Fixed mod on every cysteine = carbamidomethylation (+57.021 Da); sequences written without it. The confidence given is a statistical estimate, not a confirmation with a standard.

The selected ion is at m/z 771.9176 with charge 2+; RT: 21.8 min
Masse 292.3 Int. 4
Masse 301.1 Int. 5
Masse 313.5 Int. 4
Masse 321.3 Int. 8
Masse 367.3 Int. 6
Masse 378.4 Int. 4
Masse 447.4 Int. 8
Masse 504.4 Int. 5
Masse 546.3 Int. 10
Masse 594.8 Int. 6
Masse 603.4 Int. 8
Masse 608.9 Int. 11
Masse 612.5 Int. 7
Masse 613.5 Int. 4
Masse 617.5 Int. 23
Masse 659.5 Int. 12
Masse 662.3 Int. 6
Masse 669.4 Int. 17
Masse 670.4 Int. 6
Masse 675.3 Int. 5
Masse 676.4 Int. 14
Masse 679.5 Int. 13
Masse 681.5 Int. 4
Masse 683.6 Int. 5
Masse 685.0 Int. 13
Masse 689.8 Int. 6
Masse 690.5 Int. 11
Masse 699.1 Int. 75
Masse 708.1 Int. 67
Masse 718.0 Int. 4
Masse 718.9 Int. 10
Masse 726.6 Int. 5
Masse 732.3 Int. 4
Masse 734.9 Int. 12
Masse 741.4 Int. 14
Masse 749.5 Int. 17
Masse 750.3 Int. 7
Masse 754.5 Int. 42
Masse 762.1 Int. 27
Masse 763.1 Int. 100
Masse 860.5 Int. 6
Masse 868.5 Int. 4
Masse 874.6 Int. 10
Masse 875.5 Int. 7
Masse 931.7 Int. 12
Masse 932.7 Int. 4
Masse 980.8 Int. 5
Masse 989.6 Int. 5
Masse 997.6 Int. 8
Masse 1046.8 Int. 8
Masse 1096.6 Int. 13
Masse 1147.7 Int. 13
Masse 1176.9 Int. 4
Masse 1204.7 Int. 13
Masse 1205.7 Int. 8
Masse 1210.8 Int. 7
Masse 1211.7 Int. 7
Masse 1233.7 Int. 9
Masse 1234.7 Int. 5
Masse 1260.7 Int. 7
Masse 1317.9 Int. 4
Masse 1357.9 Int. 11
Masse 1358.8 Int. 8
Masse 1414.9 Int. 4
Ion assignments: nothing assigned
Call: no reliable match
Observed mass: 1541.821 Da

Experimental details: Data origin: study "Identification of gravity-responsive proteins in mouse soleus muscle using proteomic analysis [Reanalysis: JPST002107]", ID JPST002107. Sample species: Mus musculus. The protein sample was treated with trypsin for digestion. MS instrument: LTQ Orbitrap Elite. Fragment masses are of low resolution, good to about 0.5 m/z.